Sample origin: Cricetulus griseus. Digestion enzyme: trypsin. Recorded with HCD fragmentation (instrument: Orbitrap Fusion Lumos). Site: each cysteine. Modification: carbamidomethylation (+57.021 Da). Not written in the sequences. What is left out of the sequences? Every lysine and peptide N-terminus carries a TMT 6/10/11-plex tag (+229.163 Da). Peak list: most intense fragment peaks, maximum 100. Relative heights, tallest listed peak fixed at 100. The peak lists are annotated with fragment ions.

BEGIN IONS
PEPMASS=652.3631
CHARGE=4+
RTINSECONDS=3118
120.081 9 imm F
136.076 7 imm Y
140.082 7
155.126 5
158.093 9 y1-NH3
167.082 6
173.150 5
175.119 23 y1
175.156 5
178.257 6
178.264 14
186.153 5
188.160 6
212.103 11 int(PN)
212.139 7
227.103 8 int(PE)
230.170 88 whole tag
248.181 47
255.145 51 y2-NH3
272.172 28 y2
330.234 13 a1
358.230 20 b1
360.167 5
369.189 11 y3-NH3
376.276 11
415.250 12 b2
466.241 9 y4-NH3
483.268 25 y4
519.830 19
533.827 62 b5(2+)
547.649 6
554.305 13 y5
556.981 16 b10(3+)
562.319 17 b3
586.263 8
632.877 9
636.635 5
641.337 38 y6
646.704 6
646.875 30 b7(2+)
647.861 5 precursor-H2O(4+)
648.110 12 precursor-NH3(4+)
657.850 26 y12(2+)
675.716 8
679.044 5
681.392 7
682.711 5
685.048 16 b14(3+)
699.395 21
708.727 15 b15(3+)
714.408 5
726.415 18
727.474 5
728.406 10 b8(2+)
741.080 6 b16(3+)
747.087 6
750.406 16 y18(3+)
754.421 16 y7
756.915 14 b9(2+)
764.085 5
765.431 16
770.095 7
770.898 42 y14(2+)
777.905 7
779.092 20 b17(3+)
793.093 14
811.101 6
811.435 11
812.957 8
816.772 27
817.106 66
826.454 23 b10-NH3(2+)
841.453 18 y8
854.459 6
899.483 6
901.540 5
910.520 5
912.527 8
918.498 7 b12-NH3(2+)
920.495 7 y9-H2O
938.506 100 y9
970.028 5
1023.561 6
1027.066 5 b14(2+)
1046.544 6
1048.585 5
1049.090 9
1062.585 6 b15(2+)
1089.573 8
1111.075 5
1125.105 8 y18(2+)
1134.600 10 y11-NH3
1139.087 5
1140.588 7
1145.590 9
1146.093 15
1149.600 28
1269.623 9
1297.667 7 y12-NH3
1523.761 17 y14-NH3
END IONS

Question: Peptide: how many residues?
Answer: 19 residues.

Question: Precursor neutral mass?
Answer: Neutral mass: 2605.423 Da; formula: (m/z − 1.00728) × 4.

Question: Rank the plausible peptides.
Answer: QGFFKPEYGRPSLSAPNPR (confidence 0.99)

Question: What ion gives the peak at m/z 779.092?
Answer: That's b17(3+) at m/z 779.092, in other words the first 17 residues (QGFFKPEYGRPSLSAPN), charge 3+.

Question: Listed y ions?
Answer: y1, y2, y4, y5, y6, y7, y8, y9, y12, y14 and y18.